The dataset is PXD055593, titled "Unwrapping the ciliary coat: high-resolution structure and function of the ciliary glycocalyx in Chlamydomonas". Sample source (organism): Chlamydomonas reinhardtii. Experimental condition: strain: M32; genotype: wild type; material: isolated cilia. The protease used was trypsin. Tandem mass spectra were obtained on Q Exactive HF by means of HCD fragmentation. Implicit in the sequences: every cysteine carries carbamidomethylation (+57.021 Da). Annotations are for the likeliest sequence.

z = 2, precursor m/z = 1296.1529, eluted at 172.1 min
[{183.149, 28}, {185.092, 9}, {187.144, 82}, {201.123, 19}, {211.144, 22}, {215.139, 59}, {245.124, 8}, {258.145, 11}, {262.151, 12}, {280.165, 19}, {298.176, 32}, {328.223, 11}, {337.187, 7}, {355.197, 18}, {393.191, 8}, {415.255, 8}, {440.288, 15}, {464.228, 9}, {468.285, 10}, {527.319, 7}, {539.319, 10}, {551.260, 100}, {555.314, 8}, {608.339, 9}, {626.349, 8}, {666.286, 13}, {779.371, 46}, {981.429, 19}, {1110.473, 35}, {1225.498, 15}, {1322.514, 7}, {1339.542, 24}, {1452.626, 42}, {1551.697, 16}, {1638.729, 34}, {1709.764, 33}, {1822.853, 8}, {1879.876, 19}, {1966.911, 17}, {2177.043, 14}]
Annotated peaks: {"y5": 551.260, "a2": 187.144, "b2": 215.139, "y7": 779.371, "y13": 1452.626, "y10": 1110.473, "y15": 1638.729, "y16": 1709.764, "internal ISP": 298.176, "internal PL-CO": 183.149, "y12": 1339.542, "internal PL": 211.144, "y18": 1879.876, "y9": 981.429, "internal ISP-H2O": 280.165, "internal IS": 201.123, "internal PLSG": 355.197, "y19": 1966.911, "y14": 1551.697, "y11": 1225.498, "y21": 2177.043, "y6": 666.286, "y2": 262.151, "internal LSG": 258.145, "b3": 328.223, "internal PLSGL": 468.285, "internal PLSGLA": 539.319, "internal SP": 185.092, "y4": 464.228, "y17": 1822.853, "y3": 393.191, "b4": 415.255, "y2-NH3": 245.124, "y12-NH3": 1322.514}
Rank 1: TIISPLSGLASVLNDESDLDSAMSR
Estimated probability: 99%
Not ruled out: none
Elemental formula: C108H183N29O42S
Share of listed intensity explained: 94%
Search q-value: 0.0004
Source protein: Uncharacterized protein (CHLRE_02g090050v5, A0A2K3E167)
Protein positions: 362-386
Protein's organism: Chlamydomonas reinhardtii
Measured neutral mass: 2590.291 Da
Order not shown by the fragments: T1-I2, P5-L6, S17-D18, S24-R25